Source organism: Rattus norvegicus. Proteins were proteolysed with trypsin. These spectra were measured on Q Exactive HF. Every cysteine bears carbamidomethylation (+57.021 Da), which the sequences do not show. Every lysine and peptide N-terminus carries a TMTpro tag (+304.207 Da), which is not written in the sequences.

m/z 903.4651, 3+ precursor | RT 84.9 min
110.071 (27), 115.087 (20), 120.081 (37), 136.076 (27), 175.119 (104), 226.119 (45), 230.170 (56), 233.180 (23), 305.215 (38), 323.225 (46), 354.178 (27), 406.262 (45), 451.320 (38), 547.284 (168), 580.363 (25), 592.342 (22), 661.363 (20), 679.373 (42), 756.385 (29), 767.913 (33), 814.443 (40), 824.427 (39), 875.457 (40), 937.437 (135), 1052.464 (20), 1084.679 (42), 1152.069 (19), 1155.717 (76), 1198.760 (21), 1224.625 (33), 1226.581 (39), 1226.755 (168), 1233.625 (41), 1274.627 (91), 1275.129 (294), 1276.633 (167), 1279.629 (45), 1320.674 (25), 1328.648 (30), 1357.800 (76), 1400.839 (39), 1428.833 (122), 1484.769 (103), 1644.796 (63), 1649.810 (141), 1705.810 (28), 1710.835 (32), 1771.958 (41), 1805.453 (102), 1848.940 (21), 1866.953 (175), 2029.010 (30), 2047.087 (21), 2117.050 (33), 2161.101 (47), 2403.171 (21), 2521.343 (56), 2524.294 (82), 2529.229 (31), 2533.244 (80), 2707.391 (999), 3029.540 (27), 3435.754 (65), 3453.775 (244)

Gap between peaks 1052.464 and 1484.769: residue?
The difference is 432.305, which corresponds to lysine (K) with a TMTpro tag, residue mass 432.302.

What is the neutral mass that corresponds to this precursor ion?
2707.373 Da, which is the difference m/z − 1.00728 multiplied by 3.

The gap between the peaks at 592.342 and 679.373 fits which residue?
The spacing comes out at 87.031. That corresponds to serine (S), residue mass 87.032.

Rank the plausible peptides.
1. TWSYPGIDKDFQDSGLDR: high, 99%

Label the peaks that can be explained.
  175.119 y1
  547.284 y5
  937.437 y8
  1052.464 y9
  1484.769 y10
  1866.953 y14
  2117.050 y16
  1152.069 y17²⁺
  406.262 b1
  592.342 b2
  679.373 b3
  1224.625 b8
  1771.958 b10
  2047.087 b12
  1848.940 y14-H2O
  661.363 b3-H2O
  824.427 b4-H2O
  120.081 imm. F
  136.076 imm. Y
  305.215 intact tag

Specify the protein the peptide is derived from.
Tubulin-specific chaperone C (Tbcc, M0R7S2), residues 287 to 304.

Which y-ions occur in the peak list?
y1, y5, y8, y9, y10, y14, y16 and y17.

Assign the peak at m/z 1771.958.
The ion b10 accounts for m/z 1771.958: the first 10 residues (TWSYPGIDKD), charge 1+.